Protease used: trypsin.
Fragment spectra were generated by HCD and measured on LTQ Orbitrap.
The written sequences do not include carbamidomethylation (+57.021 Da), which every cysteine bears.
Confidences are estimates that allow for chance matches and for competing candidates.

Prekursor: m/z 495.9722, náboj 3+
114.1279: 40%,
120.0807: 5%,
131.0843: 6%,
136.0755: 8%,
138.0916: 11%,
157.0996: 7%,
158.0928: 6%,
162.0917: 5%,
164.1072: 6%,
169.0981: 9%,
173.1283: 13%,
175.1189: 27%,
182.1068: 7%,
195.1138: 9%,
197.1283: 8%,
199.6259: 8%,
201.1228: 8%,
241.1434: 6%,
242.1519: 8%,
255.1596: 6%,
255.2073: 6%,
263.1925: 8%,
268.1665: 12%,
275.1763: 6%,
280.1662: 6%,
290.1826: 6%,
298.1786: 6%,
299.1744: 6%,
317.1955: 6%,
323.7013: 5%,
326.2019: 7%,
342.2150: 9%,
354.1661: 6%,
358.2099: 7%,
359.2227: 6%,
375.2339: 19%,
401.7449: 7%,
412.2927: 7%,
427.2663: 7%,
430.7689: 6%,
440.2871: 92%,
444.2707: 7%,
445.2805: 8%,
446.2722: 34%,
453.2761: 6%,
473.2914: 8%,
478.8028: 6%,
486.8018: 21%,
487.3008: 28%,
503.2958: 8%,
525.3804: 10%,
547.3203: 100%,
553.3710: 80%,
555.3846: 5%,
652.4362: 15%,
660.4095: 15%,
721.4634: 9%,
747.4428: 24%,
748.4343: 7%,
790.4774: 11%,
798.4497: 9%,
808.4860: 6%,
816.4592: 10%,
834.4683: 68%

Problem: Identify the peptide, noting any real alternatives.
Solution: (+28.03)-LIGQIVSSITASLR, 90%

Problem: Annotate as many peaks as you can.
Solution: {"114.13": "a1", "158.09": "y1-NH3", "173.13": "internal SI-CO", "175.12": "y1", "201.12": "internal SI", "242.15": "internal QI", "255.21": "b2", "358.21": "y3-NH3", "375.23": "y3", "412.29": "a4", "440.29": "b4", "446.27": "y4", "547.32": "y5", "553.37": "b5", "652.44": "b6", "660.41": "y6", "721.46": "b7-H2O", "747.44": "y7", "808.49": "b8-H2O", "816.46": "y8-H2O", "834.47": "y8"}

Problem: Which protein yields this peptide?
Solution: Tubulin alpha-1A chain (Tuba1a, P68369), residues 230 to 243 (shared; other genes: 2).

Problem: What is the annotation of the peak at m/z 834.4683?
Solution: m/z 834.4683 represents y8, namely the last 8 residues (SSITASLR), charge 1+.